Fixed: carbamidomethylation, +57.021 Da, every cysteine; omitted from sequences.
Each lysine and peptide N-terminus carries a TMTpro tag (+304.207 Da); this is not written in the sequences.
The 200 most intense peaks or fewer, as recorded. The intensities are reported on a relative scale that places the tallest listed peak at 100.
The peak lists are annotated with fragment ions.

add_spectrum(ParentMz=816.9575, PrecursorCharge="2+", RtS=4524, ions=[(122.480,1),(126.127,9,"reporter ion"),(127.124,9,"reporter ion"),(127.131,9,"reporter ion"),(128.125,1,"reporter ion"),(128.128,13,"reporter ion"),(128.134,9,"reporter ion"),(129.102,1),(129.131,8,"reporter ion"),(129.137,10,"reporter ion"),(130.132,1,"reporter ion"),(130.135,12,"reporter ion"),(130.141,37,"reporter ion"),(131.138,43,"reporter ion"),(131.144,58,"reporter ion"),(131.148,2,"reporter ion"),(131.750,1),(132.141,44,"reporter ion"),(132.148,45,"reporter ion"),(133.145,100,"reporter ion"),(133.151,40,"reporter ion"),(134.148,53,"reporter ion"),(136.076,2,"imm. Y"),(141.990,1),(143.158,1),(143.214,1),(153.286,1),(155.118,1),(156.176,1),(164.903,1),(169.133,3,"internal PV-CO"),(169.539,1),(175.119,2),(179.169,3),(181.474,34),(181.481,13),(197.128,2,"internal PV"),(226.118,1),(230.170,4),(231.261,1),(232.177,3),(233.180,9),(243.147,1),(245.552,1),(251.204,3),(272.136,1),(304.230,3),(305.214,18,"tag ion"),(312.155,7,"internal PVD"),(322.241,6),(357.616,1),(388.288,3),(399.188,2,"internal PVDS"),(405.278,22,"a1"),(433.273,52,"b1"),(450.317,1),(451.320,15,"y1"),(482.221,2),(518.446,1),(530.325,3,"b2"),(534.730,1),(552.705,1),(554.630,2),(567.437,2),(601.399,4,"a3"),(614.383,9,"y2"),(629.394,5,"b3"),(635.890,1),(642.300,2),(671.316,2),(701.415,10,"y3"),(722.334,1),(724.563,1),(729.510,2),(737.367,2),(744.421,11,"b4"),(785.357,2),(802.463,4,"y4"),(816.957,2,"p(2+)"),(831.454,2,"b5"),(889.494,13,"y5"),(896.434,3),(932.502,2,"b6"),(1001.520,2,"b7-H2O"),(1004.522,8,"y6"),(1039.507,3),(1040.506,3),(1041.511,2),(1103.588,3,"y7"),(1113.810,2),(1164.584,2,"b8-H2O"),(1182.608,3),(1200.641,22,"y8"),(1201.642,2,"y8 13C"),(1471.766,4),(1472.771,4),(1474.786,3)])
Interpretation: QPVDSTSYK
Estimated confidence: 99%
Other candidates: nothing close
Mods: only the fixed ones
Formula: C60[13C]14H119N13[15N]4O23
Theoretical neutral mass: 1631.9016 Da
Mass error: -0.7 ppm
Matched intensity: 83%
Neutral mass: 1631.900 Da
Order not fixed by the main ion series: none

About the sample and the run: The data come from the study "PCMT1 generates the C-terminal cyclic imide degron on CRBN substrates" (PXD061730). The study's record names Homo sapiens and Mus musculus. Experimental condition: run type: fraction series; material: hippocampus; tmt channels: wild type and Crbn knockout mice (4 each); fraction: 4. enzyme=trypsin. Precursors were fragmented using HCD; instrument: Orbitrap Eclipse.